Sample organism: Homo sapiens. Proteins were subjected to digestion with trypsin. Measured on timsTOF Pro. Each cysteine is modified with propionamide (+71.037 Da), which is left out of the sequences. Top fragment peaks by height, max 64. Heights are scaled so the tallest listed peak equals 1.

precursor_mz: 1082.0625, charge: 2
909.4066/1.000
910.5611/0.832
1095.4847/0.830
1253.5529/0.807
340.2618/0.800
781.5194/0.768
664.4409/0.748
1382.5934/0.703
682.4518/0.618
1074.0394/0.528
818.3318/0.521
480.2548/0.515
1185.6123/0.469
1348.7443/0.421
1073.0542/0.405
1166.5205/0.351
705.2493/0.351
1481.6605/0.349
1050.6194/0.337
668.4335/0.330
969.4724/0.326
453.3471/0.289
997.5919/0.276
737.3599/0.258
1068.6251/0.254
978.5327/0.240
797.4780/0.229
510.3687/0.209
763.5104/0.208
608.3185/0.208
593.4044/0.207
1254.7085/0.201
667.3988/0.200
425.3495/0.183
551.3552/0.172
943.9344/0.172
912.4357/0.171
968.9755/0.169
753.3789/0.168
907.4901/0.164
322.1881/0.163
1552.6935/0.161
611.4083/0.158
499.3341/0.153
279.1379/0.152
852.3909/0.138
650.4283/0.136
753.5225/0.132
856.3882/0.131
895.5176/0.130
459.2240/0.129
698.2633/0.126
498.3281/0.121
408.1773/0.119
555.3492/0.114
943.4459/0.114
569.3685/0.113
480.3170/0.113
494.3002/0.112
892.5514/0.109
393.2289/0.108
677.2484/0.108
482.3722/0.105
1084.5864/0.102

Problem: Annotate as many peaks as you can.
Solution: 322.19 -> y2 +FR, 393.23 -> y3 +A, 480.25 -> y4 +S, 608.32 -> y5 +Q, 737.36 -> y6 +E, 852.39 -> y7 +D, 909.41 -> y8 +G, 1095.48 -> y9 +W, 1166.52 -> y10 +A, 1253.55 -> y11 +S, 1382.59 -> y12 +E, 1481.66 -> y13 +V, 1552.69 -> y14 +A, 912.44 -> y17++ +LGT, 968.98 -> y18++ +L, 340.26 -> b3 +ILL, 453.35 -> b4 +L, 510.37 -> b5 +G, 611.41 -> b6 +T, 682.45 -> b7 +A, 781.52 -> b8 +V, 910.56 -> b9 +E, 997.59 -> b10 +S, 1068.63 -> b11 +A, 1254.71 -> b12 +W, 593.40 -> b6-H2O, 664.44 -> b7-H2O, 763.51 -> b8-H2O, 892.55 -> b9-H2O, 1050.62 -> b11-H2O, 425.35 -> a4, 482.37 -> a5, 753.52 -> a8, 1073.05 -> prec-H2O++, 969.47 -> y18++ M+1

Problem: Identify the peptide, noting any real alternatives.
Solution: ILLLGTAVESAWGDEQSAFR (confidence 0.99)

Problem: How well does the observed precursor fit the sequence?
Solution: A theoretical m/z of 1082.0577 puts the error at +4.5 ppm.

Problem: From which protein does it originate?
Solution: Gap junction alpha-1 protein (GJA1, P17302), residues 34 to 53.

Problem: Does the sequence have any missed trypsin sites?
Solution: No, none.